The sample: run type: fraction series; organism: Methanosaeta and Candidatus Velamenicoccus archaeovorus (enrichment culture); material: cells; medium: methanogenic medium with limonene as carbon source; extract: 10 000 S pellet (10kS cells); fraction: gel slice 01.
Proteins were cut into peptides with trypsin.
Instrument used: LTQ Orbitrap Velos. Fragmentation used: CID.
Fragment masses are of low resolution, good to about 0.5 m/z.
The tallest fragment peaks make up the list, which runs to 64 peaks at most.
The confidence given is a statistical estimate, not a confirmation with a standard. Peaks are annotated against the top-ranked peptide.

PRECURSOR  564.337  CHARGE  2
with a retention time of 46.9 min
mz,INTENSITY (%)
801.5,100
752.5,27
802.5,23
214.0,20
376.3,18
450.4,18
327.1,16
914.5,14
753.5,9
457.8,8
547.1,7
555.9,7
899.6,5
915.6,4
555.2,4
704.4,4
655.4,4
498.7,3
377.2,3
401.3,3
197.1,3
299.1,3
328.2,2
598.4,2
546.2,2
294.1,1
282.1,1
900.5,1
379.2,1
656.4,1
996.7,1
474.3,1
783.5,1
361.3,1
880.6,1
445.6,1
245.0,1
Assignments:
- b_2-NH3, 197.1
- b_2, 214.0
- a_3, 299.1
- b_3, 327.1
- y_3, 361.3
- y_7 2+, 401.3
- y_8 2+, 457.8
- y_4, 474.3
- y_6, 704.4
- y_7, 801.5
- y_7 13C, 802.5
- b_8, 880.6
- y_8, 914.5
- y_8 13C, 915.6
Interpretation: VNIPTEILTK (prob. 0.99)
Calculated mass: 1126.6598 Da
Explained intensity: 62%
Bond coverage: 6 of 9